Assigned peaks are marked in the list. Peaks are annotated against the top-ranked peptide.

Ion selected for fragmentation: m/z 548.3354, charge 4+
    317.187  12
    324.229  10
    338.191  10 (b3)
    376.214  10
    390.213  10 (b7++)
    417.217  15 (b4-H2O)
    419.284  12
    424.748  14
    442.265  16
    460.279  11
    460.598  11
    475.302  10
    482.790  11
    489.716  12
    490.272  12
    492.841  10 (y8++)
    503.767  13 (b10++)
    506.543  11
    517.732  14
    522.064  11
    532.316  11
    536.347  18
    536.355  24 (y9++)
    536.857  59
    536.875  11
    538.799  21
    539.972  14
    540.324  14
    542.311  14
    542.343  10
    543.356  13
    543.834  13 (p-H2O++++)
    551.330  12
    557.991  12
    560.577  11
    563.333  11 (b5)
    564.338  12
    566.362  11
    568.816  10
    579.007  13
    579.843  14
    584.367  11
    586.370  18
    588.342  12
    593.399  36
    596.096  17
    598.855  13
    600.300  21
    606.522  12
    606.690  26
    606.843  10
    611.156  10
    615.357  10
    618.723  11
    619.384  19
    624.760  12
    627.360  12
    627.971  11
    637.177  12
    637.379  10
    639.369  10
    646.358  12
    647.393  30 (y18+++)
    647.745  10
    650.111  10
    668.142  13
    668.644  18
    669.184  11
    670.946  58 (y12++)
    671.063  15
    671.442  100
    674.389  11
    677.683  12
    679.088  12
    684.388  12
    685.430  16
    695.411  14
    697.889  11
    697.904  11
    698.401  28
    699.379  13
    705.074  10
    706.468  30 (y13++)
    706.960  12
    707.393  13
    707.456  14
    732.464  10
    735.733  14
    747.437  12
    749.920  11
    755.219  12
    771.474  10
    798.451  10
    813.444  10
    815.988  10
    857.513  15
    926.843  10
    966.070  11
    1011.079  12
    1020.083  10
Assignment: HISPKSEAGVISKSLVRLLR
How sure: 0.90
Modifications: none
Molecular formula: C97H172N30O27
Taxon: Mus musculus
Stretches of unproven order: H1-I2, P4-K5, S6-E7, G9-V10, K13-R20

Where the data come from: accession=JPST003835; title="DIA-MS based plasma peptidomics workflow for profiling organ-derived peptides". The sample originates from Mus musculus. Conditions of this sample: material: liver; extract: endogenous peptide extract. No enzymatic digestion preceded the measurement of these peptides. Note that the instrument was timsTOF HT.